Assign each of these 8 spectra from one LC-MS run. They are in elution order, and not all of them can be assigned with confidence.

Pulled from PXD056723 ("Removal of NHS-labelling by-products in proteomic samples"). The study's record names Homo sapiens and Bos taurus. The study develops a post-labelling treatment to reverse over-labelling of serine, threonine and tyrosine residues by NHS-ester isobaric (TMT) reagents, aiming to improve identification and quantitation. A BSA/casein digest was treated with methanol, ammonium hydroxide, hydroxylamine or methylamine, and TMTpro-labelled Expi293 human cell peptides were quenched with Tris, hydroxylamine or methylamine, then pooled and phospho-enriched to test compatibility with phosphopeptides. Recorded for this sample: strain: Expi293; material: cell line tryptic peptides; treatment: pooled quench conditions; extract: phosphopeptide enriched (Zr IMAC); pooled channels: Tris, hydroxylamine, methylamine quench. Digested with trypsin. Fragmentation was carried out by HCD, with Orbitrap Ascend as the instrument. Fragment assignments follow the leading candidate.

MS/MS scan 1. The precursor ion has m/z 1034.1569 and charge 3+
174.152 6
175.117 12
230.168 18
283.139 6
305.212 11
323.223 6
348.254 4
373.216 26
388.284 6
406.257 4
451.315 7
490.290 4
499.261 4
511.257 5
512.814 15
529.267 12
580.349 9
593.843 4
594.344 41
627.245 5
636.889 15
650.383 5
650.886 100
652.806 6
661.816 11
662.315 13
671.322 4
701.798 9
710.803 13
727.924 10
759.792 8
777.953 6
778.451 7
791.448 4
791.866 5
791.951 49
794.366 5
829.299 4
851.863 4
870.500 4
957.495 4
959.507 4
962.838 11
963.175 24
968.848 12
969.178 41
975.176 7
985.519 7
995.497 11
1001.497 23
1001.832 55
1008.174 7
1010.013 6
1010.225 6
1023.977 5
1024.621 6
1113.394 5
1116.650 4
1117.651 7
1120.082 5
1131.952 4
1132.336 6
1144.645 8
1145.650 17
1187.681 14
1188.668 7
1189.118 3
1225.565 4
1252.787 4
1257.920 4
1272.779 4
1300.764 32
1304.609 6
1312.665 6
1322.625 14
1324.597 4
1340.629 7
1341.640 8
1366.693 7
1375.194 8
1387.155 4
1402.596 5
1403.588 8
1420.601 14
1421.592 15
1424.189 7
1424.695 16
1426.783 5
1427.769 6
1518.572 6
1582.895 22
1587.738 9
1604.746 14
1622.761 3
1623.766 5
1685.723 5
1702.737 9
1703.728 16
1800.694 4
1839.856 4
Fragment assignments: y(1) +R at 175.117; y(3) +PT at 373.216; y(5) +SS[+79.9663] at 627.245; y(7) +SD at 829.299; y(13) at 1518.572; y(13)(2+) at 759.792; y(16) +PGQ at 1800.694; b(1) +[+304.2071]-T at 406.257; b(4) +GK[+304.2071]E at 1024.621; b(4)(2+) at 512.814; b(5) +Y at 1187.681; b(5)(2+) at 594.344; b(6) +I at 1300.764; b(6)(2+) at 650.886; b(8)(2+) +PG at 727.924; b(9) +Q at 1582.895; b(9)(2+) at 791.951; y(5)-H3PO4 at 529.267; y(13)-H3PO4 at 1420.601; y(13)-H3PO4(2+) at 710.803; y(16)-H3PO4 at 1702.737; y(16)-H3PO4(2+) at 851.863; precursor-H3PO4(3+) at 1001.497; internal PGQ at 283.139; tag ion at 305.212; precursor-H3PO4(3+) 13C at 1001.832; y(16)-H3PO4 13C at 1703.728
Best candidate: [+304.2071]-TGK[+304.2071]EYIPGQPPLSQS[+79.9663]SDSS[+79.9663]PTR (confidence 0.45); [+304.2071]-TGK[+304.2071]EYIPGQPPLS[+79.9663]QSSDSS[+79.9663]PTR (confidence 0.20); [+304.2071]-TGK[+304.2071]EYIPGQPPLSQS[+79.9663]SDS[+79.9663]SPTR (confidence 0.10); [+304.2071]-TGK[+304.2071]EYIPGQPPLSQSS[+79.9663]DSS[+79.9663]PTR (confidence 0.05)
The doubt is over which residue is modified.

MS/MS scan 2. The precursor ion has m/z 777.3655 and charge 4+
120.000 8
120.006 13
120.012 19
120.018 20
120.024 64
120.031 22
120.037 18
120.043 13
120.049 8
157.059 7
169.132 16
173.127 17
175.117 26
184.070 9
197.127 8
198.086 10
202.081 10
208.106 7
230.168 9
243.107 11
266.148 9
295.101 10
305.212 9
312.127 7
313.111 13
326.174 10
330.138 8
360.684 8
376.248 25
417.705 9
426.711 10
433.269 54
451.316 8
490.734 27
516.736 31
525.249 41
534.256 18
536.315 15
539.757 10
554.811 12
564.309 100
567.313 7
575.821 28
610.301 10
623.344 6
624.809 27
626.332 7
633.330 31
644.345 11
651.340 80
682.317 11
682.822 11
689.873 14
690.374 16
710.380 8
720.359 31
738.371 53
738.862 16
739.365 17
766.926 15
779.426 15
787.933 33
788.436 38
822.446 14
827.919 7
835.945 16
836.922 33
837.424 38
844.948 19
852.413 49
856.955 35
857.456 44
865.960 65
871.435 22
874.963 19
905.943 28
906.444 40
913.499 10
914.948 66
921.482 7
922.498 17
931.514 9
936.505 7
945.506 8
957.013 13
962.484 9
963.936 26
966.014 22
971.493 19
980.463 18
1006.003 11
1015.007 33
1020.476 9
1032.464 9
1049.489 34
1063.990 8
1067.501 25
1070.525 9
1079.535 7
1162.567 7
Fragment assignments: y(1) +R at 175.117; y(5) at 644.345; y(8)(2+) +PRT[+79.9663] at 539.757; y(10)(2+) +AV at 624.809; y(11)(2+) +D at 682.317; y(12)(2+) +L at 738.862; y(14)(2+) +PV at 836.922; y(16)(2+) +SS[+79.9663] at 963.936; y(17)(2+) +I at 1020.476; y(18)(2+) +S at 1063.990; b(1) +[+304.2071]-A at 376.248; b(2) +G at 433.269; b(3) +M at 564.309; b(4) +S at 651.340; b(5) +S at 738.371; b(6) +N at 852.413; b(7) +Q at 980.463; b(8) +S at 1067.501; y(5)-H2O at 626.332; y(10)-H3PO4(2+) at 575.821; y(12)-H3PO4(2+) at 689.873; y(14)-H3PO4(2+) at 787.933; y(14)-H2O(2+) at 827.919; y(15)-H3PO4(2+) at 871.435; y(16)-H3PO4(2+) at 914.948; y(17)-H3PO4(2+) at 971.493; y(18)-H3PO4(2+) at 1015.007; b(4)-H2O at 633.330; b(5)-H2O at 720.359; b(8)-H2O at 1049.489; b(9)-H2O at 1162.567; a(3) at 536.315; a(4) at 623.344; a(5) at 710.380; internal PV-CO at 169.132; internal SN-H2O at 184.070; internal PV at 197.127; internal SN at 202.081; internal NQ at 243.107; internal SNQ-H2O at 312.127; internal SNQ at 330.138; tag ion at 305.212; y(11)(2+) 13C at 682.822; y(12)-H3PO4(2+) 13C at 690.374; y(12)(2+) 13C at 739.365; y(14)-H3PO4(2+) 13C at 788.436; y(14)(2+) 13C at 837.424
Best candidate: [+304.2071]-AGMSSNQSISS[+79.9663]PVLDAVPRT[+79.9663]PSRER (confidence 0.50); [+304.2071]-AGMSSNQSISS[+79.9663]PVLDAVPRTPS[+79.9663]RER (confidence 0.45)
The doubt is over which residue is modified.

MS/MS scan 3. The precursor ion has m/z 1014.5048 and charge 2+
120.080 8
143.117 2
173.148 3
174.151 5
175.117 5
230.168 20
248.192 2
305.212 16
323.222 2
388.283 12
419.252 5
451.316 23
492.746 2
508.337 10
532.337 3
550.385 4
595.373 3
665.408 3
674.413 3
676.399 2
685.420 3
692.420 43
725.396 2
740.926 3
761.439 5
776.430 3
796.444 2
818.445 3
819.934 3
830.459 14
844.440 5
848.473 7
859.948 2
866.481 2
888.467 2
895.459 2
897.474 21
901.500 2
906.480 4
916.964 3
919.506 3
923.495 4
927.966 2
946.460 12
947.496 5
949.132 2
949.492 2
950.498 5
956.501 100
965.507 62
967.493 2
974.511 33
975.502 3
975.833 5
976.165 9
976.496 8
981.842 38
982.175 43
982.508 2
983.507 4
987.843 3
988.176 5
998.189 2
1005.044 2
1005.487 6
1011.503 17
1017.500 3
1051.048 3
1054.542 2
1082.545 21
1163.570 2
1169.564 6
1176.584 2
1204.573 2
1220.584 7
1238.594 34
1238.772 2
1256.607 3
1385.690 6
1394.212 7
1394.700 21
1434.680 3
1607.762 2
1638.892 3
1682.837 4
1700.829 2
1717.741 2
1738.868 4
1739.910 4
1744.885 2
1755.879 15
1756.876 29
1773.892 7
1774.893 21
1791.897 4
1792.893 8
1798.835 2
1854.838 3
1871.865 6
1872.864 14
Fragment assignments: y(1) +K[+304.2071] at 451.316; y(2) +G at 508.337; y(3) +S at 595.373; y(4) +P at 692.420; y(6) +SS[+79.9663] at 946.460; y(7) +A at 1017.500; y(8)(2+) +K[+304.2071] at 725.396; y(11)(2+) +FEE at 927.966; b(5) at 1011.503; b(6) +A at 1082.545; b(7) +S at 1169.564; y(4)-H2O at 674.413; y(5)-H3PO4 at 761.439; y(6)-H3PO4 at 848.473; y(7)-H3PO4 at 919.506; y(8)-H3PO4(2+) at 676.399; y(9)-H3PO4(2+) at 740.926; b(8)-H3PO4 at 1238.594; a(5) at 983.507; a(6) at 1054.542; precursor-H3PO4(2+) at 965.507; precursor-H2O(2+) at 1005.487; imm(F) at 120.080; tag ion at 305.212
Best candidate: [+42.0106]-MFEEK[+304.2071]ASS[+79.9663]PSGK[+304.2071] (confidence 0.99)
Modified residues: acetylation on the N-terminus, a TMTpro tag on K5, phosphorylation on S8 and a TMTpro tag on K12 | Mass error: +0.9 ppm | Backbone bonds with an ion: 9 of 11

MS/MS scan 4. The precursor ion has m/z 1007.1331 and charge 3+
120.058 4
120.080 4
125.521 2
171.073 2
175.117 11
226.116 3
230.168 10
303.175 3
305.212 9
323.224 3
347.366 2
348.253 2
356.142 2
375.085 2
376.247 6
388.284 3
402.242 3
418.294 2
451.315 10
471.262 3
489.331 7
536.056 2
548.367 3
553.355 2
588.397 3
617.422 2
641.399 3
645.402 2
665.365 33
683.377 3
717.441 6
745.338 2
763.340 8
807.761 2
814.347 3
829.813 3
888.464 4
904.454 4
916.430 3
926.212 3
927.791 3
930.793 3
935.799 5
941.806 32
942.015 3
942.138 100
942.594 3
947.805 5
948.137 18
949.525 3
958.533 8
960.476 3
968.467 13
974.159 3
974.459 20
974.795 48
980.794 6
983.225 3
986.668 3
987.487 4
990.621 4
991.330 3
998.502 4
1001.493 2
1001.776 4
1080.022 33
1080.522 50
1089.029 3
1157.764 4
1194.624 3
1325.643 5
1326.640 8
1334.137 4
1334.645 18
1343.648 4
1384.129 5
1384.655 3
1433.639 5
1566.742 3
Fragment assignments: y(1) +R at 175.117; y(2) +Q at 303.175; y(3) +V at 402.242; y(6) +PPS[+79.9663] at 763.340; b(1) +[+304.2071]-A at 376.247; b(2) +L at 489.331; b(3) +V at 588.397; b(4) +E at 717.441; b(8) at 1194.624; b(14)(2+) at 968.467; y(4)-H3PO4 at 471.262; y(6)-H3PO4 at 665.365; y(6)-H2O at 745.338; b(17)-H3PO4(2+) at 1080.022; a(1) at 348.253; precursor-H3PO4(3+) at 974.459; internal PEE at 356.142; imm(F) at 120.080; tag ion at 305.212; precursor-H3PO4(3+) 13C at 974.795; b(17)-H3PO4(2+) 13C at 1080.522
Best candidate: [+304.2071]-ALVEFESNPEETREPGS[+79.9663]PPS[+79.9663]VQR (confidence 0.90)
Modified residues: a TMTpro tag on the N-terminus, phosphorylation on S17 and phosphorylation on S20 | Mass error: +2.5 ppm | Backbone bonds with an ion: 10 of 22

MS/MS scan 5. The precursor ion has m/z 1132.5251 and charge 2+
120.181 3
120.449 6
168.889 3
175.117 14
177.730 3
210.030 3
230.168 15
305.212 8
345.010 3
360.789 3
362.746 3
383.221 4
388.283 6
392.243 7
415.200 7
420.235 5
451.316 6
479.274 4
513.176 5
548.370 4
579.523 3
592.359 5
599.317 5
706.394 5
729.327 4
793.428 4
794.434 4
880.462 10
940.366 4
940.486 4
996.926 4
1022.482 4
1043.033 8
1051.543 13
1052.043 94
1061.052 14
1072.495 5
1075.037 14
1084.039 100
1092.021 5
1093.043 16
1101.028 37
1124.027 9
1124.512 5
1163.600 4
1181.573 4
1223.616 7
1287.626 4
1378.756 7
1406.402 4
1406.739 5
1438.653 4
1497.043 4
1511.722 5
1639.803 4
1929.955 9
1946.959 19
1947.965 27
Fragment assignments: y(1) +R at 175.117; y(4) +GNS[+79.9663] at 513.176; b(1) +[+304.2071]-S at 392.243; b(2) +S at 479.274; b(3) +L at 592.359; b(4) +N at 706.394; b(5) +S at 793.428; b(6) +S at 880.462; b(8) +PW at 1163.600; y(4)-H3PO4 at 415.200; y(6)-H3PO4 at 599.317; precursor-NH3(2+) at 1124.027; tag ion at 305.212
Best candidate: [+304.2071]-SSLNSSPWSGLM[+15.9949]ALGNS[+79.9663]R (confidence 0.90)
Modified residues: a TMTpro tag on the N-terminus, oxidation on M12 and phosphorylation on S17 | Mass error: -12.0 ppm | Backbone bonds with an ion: 9 of 17

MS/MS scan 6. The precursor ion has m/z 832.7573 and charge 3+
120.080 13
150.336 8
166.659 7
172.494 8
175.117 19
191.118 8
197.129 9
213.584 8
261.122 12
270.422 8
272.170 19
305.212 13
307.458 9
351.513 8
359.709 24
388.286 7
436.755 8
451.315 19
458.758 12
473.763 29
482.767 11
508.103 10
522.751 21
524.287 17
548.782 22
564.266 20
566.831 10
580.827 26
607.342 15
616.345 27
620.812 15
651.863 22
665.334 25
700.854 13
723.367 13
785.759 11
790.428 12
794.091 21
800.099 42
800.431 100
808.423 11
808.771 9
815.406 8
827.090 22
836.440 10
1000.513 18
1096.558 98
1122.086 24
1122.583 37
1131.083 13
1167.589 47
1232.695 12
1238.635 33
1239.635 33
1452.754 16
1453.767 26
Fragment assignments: y(1) +R at 175.117; y(2) +P at 272.170; y(6) at 723.367; y(7) +L at 836.440; y(9) +PY at 1096.558; y(9)(2+) at 548.782; y(10) +A at 1167.589; y(11) +A at 1238.635; y(13) +TL at 1452.754; b(6)(2+) at 522.751; b(9)(2+) +TLA at 665.334; b(10)(2+) +A at 700.854; b(4)-H3PO4(2+) at 359.709; b(6)-H3PO4(2+) at 473.763; b(7)-H3PO4(2+) at 524.287; b(7)-H2O(2+) at 564.266; b(8)-H3PO4(2+) at 580.827; b(8)-H2O(2+) at 620.812; b(9)-H3PO4(2+) at 616.345; b(10)-H3PO4(2+) at 651.863; precursor-H3PO4(3+) at 800.099; precursor-NH3(3+) at 827.090; internal PY at 261.122; tag ion at 305.212; precursor-H3PO4(3+) 13C at 800.431; y(11) 13C at 1239.635; y(13) 13C at 1453.767
Best candidate: [+304.2071]-RTSS[+79.9663]LDTLAAPYLAGHWPR (confidence 0.55); [+304.2071]-RTS[+79.9663]SLDTLAAPYLAGHWPR (confidence 0.30); [+304.2071]-RT[+79.9663]SSLDTLAAPYLAGHWPR (confidence 0.15)
The doubt is over which residue is modified.

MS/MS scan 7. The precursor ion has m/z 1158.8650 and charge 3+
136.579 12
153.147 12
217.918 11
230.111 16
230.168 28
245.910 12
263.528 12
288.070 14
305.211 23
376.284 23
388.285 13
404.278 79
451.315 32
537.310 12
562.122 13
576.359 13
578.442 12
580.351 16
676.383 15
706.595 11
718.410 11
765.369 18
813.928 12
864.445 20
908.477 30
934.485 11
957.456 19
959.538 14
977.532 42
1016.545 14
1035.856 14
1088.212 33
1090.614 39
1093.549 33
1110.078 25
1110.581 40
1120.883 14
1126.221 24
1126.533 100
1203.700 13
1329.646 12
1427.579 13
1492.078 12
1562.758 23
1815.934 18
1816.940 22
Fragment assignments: y(1) +K[+304.2071] at 451.315; y(2) +E at 580.351; y(5) +EIH at 959.538; b(1) +[+304.2071]-V at 404.278; b(4) +QSG at 676.383; b(6) +MG at 864.445; b(7) +L at 977.532; b(8) +I at 1090.614; b(9) +L at 1203.700; y(11)-H3PO4(2+) at 765.369; a(1) at 376.284; tag ion at 305.211
Best candidate: [+304.2071]-VQSGMGLILQGYES[+79.9663]GS[+79.9663]EEEGEIHEK[+304.2071] (confidence 0.65); [+304.2071]-VQSGMGLILQGY[+79.9663]ESGS[+79.9663]EEEGEIHEK[+304.2071] (confidence 0.20); [+304.2071]-VQSGMGLILQGY[+79.9663]ES[+79.9663]GSEEEGEIHEK[+304.2071] (confidence 0.05)
The doubt is over which residue is modified.

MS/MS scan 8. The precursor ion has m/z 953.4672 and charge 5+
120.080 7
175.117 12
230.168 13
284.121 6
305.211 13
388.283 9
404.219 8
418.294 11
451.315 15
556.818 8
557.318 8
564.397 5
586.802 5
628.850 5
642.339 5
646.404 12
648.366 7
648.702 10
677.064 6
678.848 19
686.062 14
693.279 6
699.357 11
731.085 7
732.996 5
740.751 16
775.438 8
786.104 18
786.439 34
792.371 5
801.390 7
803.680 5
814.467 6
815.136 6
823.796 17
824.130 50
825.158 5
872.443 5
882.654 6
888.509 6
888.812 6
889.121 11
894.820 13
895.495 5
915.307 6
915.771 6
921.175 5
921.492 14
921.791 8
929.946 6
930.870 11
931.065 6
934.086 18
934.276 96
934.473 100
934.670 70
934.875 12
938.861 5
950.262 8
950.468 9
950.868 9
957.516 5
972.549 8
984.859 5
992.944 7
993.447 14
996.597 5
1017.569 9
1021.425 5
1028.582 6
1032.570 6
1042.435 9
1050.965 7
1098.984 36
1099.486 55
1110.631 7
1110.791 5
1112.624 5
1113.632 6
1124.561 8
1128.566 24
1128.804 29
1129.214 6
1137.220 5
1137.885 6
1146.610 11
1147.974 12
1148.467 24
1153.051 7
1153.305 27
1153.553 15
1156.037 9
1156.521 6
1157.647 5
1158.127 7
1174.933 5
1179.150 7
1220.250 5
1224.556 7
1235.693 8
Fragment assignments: y(1) +R at 175.117; y(3) +QT at 404.219; y(6) +FK[+304.2071]E at 1112.624; y(6)(2+) at 556.818; y(8)(2+) +ED at 678.848; y(16)(2+) at 1147.974; b(1) +[+304.2071]-I at 418.294; b(3) +LD at 646.404; b(4) +E at 775.438; b(6) +IE at 1017.569; b(7) +E at 1146.610; b(8)(2+) +H at 642.339; b(9)(2+) +N at 699.357; b(11)(3+) +IK[+304.2071] at 648.366; b(12)(2+) +I at 1028.582; b(12)(3+) at 686.062; b(14)(3+) +YH at 786.104; b(15)(3+) +L at 823.796; y(10)-NH3(2+) at 792.371; y(14)-H3PO4(2+) at 992.944; y(16)-H3PO4(2+) at 1098.984; imm(F) at 120.080; tag ion at 305.211; y(6)(2+) 13C at 557.318; b(11)(3+) 13C at 648.702; b(14)(3+) 13C at 786.439; y(14)-H3PO4(2+) 13C at 993.447; y(16)-H3PO4(2+) 13C at 1099.486; y(6) 13C at 1113.632; y(16)(2+) 13C at 1148.467
Best candidate: [+304.2071]-ILDEIEEHNIK[+304.2071]IYHLPDAES[+79.9663]DEDEDFK[+304.2071]EQTR (confidence 0.95)
Modified residues: a TMTpro tag on the N-terminus, a TMTpro tag on K11, phosphorylation on S20 and a TMTpro tag on K27 | Mass error: -10.0 ppm | Backbone bonds with an ion: 15 of 30